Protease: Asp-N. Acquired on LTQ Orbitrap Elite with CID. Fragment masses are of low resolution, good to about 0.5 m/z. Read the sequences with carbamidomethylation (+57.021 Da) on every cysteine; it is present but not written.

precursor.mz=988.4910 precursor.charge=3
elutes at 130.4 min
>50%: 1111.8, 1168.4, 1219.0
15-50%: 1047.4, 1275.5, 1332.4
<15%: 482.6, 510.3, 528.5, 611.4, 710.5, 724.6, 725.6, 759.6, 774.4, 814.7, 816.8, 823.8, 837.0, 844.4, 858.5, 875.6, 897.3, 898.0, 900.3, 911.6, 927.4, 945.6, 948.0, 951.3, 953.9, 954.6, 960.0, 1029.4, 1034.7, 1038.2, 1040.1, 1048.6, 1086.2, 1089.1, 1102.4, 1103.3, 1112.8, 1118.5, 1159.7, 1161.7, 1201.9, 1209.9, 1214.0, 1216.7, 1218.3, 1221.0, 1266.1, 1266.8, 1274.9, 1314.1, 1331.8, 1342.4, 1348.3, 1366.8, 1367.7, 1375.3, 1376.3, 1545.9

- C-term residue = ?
  Residue: phenylalanine (F).

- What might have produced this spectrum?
  DVSLLTIEEGIFEVKATAGDTHLGGEDF [0.99]

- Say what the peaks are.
  1219.0 = y23++, 1111.8 = y21++, 1168.4 = y22++, 1047.4 = y10, 1275.5 = y24++, 1375.3 = y26++, 875.6 = y8, 724.6 = b7-H2O, 1342.4 = b26++, 1209.9 = y23-H2O++, 911.6 = y26-H2O+++ or y26-NH3+++, 611.4 = b6-H2O, 759.6 = y15++, 528.5 = b5, 1118.5 = y11, 725.6 = b7-H2O isotope, 823.8 = y16++, 510.3 = b5-H2O, 774.4 = y7, 1545.9 = b14, 1331.8 = y25++

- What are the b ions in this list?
  b5, b14 and b26.